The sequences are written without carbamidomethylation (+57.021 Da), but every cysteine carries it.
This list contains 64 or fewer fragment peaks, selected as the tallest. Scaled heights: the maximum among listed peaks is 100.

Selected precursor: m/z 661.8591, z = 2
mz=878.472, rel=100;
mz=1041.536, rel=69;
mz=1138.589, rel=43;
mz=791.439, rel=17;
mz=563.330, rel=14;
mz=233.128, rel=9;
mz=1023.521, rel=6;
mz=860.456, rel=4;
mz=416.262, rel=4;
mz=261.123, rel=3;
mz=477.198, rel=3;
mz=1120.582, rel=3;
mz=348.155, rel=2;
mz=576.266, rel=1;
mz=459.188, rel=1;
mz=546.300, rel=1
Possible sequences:
#1 LAPYSEVFGLAR (confidence 0.99)
Modifications: none
Molecular formula: C62H95N15O17
Calculated mass: 1321.7030 Da
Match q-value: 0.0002
Protein: Chlorophyll a-b binding protein CP29 (Lhcb4, Q93WD2)
Protein positions: 121-132
Taxon: Chlamydomonas reinhardtii
Residues whose order the peaks leave open: L1-A2, E6-V7, G9-R12
Peak assignments:
y4	416.262
y5	563.330
y7	791.439
y8	878.472
y9	1041.536
y10	1138.589
y5-NH3	546.300
y8-H2O	860.456
y9-H2O	1023.521
y10-H2O	1120.582
PY-CO internal	233.128
PY internal	261.123
PYS internal	348.155
PYSE internal	477.198
PYSEV internal	576.266

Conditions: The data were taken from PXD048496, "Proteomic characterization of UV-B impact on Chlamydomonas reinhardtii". Taxon: Chlamydomonas reinhardtii. The study examines how UV-B exposure changes the proteome of the green alga Chlamydomonas reinhardtii, with attention to photoprotection and light-harvesting complex proteins. Cells were exposed to UV-B or kept under a UV-B-blocking filter, both under dim white light, for 16 h, in three biological replicates each. Sample details: material: cells, membrane-enriched pellet; treatment: UV-B; time: 16 h; medium: High Salt Medium. Enzyme used for proteolysis: trypsin. Spectra were acquired on Q Exactive HF.